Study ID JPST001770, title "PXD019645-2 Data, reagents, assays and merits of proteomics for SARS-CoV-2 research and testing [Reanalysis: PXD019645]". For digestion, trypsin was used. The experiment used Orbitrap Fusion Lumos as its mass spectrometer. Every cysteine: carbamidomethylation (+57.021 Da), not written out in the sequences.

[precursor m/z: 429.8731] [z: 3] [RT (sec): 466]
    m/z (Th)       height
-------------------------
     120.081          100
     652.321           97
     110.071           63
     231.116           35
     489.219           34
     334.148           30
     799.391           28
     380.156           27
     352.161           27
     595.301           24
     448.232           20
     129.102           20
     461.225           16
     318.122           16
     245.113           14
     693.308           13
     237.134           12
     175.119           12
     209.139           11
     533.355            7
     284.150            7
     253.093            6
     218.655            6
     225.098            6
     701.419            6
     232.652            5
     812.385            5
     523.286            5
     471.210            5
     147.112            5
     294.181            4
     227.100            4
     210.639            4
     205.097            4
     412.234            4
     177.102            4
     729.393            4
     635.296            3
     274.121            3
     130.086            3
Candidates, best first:
#1 HVDHFGFICR	99%
Modified residues: only the fixed ones
Chemical formula: C58H82N18O14S
Monoisotopic mass: 1286.5979 Da
Matched intensity: 79%
Measured neutral mass: 1286.597 Da
Labelled peaks: 175.12 -> y1 +R; 448.23 -> y3 +IC; 595.30 -> y4 +F; 652.32 -> y5 +G; 799.39 -> y6 +F; 237.13 -> b2 +HV; 352.16 -> b3 +D; 489.22 -> b4 +H; 245.11 -> b4^2; 693.31 -> b6 +FG; 318.12 -> y2-NH3; 635.30 -> y5-NH3; 334.15 -> b3-H2O; 471.21 -> b4-H2O; 209.14 -> a2; 461.23 -> a4; 177.10 -> int(FG-CO); 205.10 -> int(FG); 225.10 -> int(DH-CO); 253.09 -> int(DH); 274.12 -> int(IC); 110.07 -> imm. H; 120.08 -> imm. F